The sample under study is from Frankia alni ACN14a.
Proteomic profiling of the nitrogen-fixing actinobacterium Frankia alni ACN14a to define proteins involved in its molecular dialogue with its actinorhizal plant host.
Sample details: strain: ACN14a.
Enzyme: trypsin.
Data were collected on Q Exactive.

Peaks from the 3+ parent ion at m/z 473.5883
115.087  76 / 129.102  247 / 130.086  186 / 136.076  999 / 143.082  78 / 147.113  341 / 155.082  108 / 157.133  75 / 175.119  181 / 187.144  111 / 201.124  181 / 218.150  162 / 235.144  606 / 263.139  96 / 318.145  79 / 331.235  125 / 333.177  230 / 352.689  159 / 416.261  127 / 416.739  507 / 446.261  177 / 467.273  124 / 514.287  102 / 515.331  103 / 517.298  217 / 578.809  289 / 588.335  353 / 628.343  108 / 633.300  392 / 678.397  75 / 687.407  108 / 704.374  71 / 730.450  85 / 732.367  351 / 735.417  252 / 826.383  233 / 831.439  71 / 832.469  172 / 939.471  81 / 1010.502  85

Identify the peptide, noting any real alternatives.
YVEAARPWDLAK
Posterior probability: 0.90

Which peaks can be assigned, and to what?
{"147.113": "y1", "218.150": "y2", "331.235": "y3", "446.261": "y4", "514.287": "y9²⁺", "578.809": "y10²⁺", "628.343": "y11²⁺", "263.139": "b2", "129.102": "y1-H2O", "130.086": "y1-NH3", "201.124": "y2-NH3", "235.144": "a2", "115.087": "internal-AA-CO", "143.082": "internal-AA", "136.076": "immonium Y"}
Probable co-eluting peptide: AFREEVVAAIGEK, charge 3, m/z 473.59; its peaks: y3 333.177, y5 517.298, y6 588.335, b5 633.300, y7 687.407, b6 732.367, b7 831.439